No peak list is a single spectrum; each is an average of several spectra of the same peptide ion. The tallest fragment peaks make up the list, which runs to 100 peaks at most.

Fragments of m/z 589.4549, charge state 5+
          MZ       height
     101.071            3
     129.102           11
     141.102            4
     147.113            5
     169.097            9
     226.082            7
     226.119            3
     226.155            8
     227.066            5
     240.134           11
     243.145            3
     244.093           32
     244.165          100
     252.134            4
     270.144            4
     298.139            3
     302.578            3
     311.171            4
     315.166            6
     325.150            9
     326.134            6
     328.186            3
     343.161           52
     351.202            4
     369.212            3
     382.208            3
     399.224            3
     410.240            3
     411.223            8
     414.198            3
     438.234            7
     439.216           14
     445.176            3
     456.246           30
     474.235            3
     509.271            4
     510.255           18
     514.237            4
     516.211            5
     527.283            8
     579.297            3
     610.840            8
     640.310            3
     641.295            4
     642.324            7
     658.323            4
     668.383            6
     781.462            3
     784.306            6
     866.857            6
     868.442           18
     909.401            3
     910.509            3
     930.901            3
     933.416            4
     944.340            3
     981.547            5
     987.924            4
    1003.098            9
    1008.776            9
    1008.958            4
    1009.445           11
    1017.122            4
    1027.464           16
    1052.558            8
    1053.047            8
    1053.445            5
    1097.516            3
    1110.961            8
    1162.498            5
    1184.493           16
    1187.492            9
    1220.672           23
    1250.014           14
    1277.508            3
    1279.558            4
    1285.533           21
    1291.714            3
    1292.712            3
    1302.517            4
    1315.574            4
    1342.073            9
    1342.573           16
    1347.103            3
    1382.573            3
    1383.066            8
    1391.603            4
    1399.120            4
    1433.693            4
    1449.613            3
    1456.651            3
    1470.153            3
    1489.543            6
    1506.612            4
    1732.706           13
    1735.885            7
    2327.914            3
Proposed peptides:
1) QDVIAM(+15.99)FDM(+15.99)NKPEGFDCPGCAWPDPK, 45%
2) QDVIAMFDM(+15.99)NKPEGFDCP(+15.99)GCAWPDPK, 15%
3) QDVIAMFDM(+15.99)NKP(+15.99)EGFDCPGCAWPDPK, 15%
4) QDVIAMFDM(+15.99)NKPEGFDCPGCAW(+15.99)PDPK, 10%
Too few site-determining ions to place the modification firmly.
Assignments (best match): 244.17 y2 | 343.16 b3 | 244.09 b2 | 456.25 b4 | 510.26 b5-NH3 | 439.22 b4-NH3 | 129.10 y1-H2O | 325.15 b3-H2O | 226.16 y2-H2O | 527.28 b5 | 642.32 y5 | 226.08 b2-H2O | 438.23 b4-H2O | 326.13 b3-NH3 | 315.17 a3 | 227.07 b2-NH3 | 147.11 y1 | 509.27 b5-H2O | 243.15 int(NK) | 328.19 int(DVI) | 101.07 a1 | 930.90 y17^2+ | 399.22 int(DVIA)

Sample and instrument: Taxonomy: Escherichia coli. Fragmentation = HCD.